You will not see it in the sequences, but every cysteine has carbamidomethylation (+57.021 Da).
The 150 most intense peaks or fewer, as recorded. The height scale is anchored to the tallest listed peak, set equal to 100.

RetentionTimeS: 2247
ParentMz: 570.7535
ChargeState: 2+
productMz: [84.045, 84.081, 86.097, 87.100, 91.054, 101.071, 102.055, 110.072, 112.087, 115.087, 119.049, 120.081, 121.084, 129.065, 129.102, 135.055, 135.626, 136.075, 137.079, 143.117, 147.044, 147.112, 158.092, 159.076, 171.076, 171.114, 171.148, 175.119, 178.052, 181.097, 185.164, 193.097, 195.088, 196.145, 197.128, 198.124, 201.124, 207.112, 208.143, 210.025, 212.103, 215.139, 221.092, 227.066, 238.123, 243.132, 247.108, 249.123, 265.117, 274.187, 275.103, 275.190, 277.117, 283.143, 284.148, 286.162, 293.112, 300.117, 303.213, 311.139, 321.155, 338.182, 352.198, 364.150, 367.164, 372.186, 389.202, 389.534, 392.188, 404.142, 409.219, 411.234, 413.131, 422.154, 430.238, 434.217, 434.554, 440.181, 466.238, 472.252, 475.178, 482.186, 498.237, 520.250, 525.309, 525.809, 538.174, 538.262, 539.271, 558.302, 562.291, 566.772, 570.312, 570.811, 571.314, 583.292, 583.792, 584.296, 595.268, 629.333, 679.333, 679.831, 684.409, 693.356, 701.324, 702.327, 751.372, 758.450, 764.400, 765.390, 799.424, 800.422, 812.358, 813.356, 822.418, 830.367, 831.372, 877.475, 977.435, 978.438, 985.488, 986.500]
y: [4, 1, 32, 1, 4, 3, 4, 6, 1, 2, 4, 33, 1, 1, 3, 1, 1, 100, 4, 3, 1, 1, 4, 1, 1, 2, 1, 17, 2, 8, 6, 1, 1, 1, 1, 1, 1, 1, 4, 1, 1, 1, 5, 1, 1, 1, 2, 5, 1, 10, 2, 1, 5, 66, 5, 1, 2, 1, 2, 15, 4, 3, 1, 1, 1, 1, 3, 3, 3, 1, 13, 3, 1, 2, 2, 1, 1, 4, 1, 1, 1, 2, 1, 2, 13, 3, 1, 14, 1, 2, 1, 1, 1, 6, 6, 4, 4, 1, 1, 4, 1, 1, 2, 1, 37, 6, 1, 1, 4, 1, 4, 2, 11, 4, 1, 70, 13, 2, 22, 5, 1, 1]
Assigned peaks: 175.119 [y1 +R], 338.182 [y2 +Y], 409.219 [y3 +A], 538.262 [y4 +E], 701.324 [y5 +Y], 830.367 [y6 +E], 977.435 [y7 +F], 311.139 [b2 +YF], 440.181 [b3 +E], 158.092 [y1-NH3], 321.155 [y2-NH3], 392.188 [y3-NH3], 520.250 [y4-H2O], 812.358 [y6-H2O], 283.143 [a2], 249.123 [int(FE-CO)], 265.117 [int(EY-CO)], 275.103 [int(EY-H2O)], 277.117 [int(FE)], 293.112 [int(EY)], 364.150 [int(YEA)], 404.142 [int(EYE-H2O)], 422.154 [int(EYE)], 84.045 [Imm-E-H2O], 102.055 [Imm-E], 112.087 [Imm-R-NH3], 120.081 [Imm-F], 136.075 [Imm-Y], 121.084 [Imm-F 13C], 137.079 [Imm-Y 13C], 284.148 [a2 13C], 702.327 [y5 13C], 813.356 [y6-H2O 13C], 831.372 [y6 13C], 978.438 [y7 13C]
Call: YFEYEAYR
Posterior probability: 99%
Chemical formula: C55H69N11O16
Theoretical neutral mass: 1139.4924 Da
Error: +0.1 ppm
Explained intensity: 69%
Source protein: Glycine amidinotransferase (RAM_32010, A0A9R0P264)
Order not fixed by the main ion series: none

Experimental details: The analysed material came from Amycolatopsis mediterranei S699. Sample details: material: cells. Proteins were digested with trypsin. The data come from Q Exactive.